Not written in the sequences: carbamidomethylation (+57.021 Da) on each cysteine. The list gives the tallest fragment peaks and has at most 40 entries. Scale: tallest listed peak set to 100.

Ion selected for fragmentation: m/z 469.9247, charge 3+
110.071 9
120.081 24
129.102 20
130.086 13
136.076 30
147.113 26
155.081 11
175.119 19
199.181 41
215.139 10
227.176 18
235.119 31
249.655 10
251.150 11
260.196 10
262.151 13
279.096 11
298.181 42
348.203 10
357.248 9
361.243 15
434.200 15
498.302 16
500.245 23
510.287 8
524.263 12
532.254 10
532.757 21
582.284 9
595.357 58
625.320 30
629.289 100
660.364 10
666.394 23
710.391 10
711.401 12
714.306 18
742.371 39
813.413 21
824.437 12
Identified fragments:
y1 147.113
y3 361.243
y4 498.302
y4(2+) 249.655
y5 595.357
y5(2+) 298.181
y6 666.394
b4 500.245
b5 629.289
b6 742.371
b7 813.413
b9(2+) 524.263
y1-H2O 129.102
y1-NH3 130.086
LT internal 215.139
PH internal 235.119
HL internal 251.150
PHL internal 348.203
Imm-H 110.071
Call: DRLDEIAPHLTK (confidence 99%)
Formula: C61H102N18O20
Matched intensity: 59%
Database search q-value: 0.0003
Source protein: NADH-ubiquinone oxidoreductase 75 kDa subunit, mitochondrial (PSYICH_LOCUS8781, A0A9P0D0V9)
Protein's organism: Psylliodes chrysocephalus
Measured neutral mass: 1406.752 Da

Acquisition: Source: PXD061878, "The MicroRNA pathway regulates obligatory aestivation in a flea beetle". Source organism: Psylliodes chrysocephalus. Recorded for this sample: material: whole body, adult females (pool of 4). The enzyme used for digestion was trypsin. Spectra from Q Exactive, fragmentation method HCD.